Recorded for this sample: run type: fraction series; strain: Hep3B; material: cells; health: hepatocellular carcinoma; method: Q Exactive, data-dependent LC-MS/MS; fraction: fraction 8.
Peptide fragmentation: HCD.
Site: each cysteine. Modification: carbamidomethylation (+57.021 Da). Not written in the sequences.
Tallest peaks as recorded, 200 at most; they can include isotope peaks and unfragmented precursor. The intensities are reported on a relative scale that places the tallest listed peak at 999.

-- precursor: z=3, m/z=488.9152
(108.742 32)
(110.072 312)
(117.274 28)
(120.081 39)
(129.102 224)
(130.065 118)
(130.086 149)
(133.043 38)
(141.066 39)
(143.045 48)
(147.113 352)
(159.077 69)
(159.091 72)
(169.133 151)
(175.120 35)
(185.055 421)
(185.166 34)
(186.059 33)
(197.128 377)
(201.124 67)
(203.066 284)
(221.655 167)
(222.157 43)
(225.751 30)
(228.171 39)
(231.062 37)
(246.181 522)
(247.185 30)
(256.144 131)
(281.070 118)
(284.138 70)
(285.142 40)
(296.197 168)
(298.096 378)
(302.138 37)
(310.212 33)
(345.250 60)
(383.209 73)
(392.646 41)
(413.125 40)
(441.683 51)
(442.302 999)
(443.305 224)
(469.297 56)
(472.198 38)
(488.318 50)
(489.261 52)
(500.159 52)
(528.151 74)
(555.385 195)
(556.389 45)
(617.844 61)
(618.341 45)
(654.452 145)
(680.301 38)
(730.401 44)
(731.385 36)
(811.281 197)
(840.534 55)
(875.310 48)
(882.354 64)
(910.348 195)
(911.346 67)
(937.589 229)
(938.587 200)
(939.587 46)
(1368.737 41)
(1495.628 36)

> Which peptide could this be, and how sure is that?
DDCHPWVLPVVK - 99%

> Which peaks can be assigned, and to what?
110.072 is Imm-H, 129.102 is y1-18, 130.086 is y1-17, 133.043 is Imm-C(cam), 147.113 is y1, 159.091 is Imm-W, 169.133 is int. PV-28, 197.128 is int. PV, 203.066 is a2, 221.655 is y4(2+), 222.157 is y4(2+)+i, 228.171 is y2-18, 231.062 is b2, 246.181 is y2, 247.185 is y2+i, 256.144 is int. PW-28, 284.138 is int. PW, 296.197 is int. PVV, 298.096 is int. CH, 310.212 is int. VLP, 345.250 is y3, 383.209 is int. PWV, 413.125 is int. DCH, 442.302 is y4, 443.305 is y4+i, 469.297 is y8(2+), 500.159 is a4, 528.151 is b4, 555.385 is y5, 556.389 is y5+i, 617.844 is y10(2+), 618.341 is y10(2+)+i, 654.452 is y6, 811.281 is b6, 840.534 is y7, 882.354 is a7, 910.348 is b7, 911.346 is b7+i, 937.589 is y8, 938.587 is y8+i, 939.587 is y8+2i

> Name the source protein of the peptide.
Aspartate aminotransferase, cytoplasmic (GOT1, P17174), residues 44 to 55.

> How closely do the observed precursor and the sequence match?
The error is +0.4 ppm relative to the theoretical m/z of 488.9150.

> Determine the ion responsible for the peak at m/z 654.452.
The ion at m/z 654.452 is y6, corresponding to the last 6 residues (VLPVVK), charge 1+.

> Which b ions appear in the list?
b2, b4, b6 and b7.